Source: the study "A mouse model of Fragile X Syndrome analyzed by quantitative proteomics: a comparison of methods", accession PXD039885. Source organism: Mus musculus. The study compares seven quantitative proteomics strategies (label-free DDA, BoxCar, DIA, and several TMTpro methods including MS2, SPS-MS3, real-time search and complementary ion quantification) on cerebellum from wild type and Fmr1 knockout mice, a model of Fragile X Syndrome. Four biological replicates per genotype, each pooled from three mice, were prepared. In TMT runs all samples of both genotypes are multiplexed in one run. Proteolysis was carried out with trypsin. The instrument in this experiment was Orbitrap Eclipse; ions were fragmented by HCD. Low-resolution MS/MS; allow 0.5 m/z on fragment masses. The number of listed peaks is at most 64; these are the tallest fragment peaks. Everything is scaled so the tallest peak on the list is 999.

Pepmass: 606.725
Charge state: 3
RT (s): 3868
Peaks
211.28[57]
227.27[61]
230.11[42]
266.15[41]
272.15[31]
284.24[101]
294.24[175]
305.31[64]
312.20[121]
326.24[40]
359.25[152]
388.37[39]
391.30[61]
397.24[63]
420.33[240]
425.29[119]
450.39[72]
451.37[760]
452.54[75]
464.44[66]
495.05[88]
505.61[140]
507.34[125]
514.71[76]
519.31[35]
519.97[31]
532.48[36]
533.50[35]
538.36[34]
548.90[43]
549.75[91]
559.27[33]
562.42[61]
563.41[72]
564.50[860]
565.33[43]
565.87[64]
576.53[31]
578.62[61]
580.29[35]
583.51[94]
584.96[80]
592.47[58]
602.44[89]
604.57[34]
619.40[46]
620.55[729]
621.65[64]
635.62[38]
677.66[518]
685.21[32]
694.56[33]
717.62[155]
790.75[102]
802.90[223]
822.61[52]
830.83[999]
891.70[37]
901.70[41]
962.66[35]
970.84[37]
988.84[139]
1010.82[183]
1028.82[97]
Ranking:
1) [TMTpro]-N[Deamidated]SIPIPTIIIK[TMTpro], probability 0.99
Mods: a TMTpro tag on the N-terminus, deamidation on N1 and a TMTpro tag on K11 | Molecular formula: C73[13C]14H150N14[15N]4O22 | Intensity explained: 65% | Source protein: SH3 and multiple ankyrin repeat domains protein 1 (Shank1, D3YZU1) | Residues: 1158-1168 | Taxon: Mus musculus | Neutral mass: 1817.153 Da
Peak labels: {"451.37": "y1+", "564.50": "y2+", "677.66": "y3+", "790.75": "y4+", "891.70": "y5+", "988.84": "y6+", "495.05": "y6++", "420.33": "b1+", "507.34": "b2+", "620.55": "b3+", "717.62": "b4+", "830.83": "b5+", "464.44": "b6++", "1028.82": "b7+", "602.44": "b3-H2O+", "1010.82": "b7-H2O+", "592.47": "a3+", "452.54": "y1+ isotope", "565.33": "y2+ isotope", "621.65": "b3+ isotope"}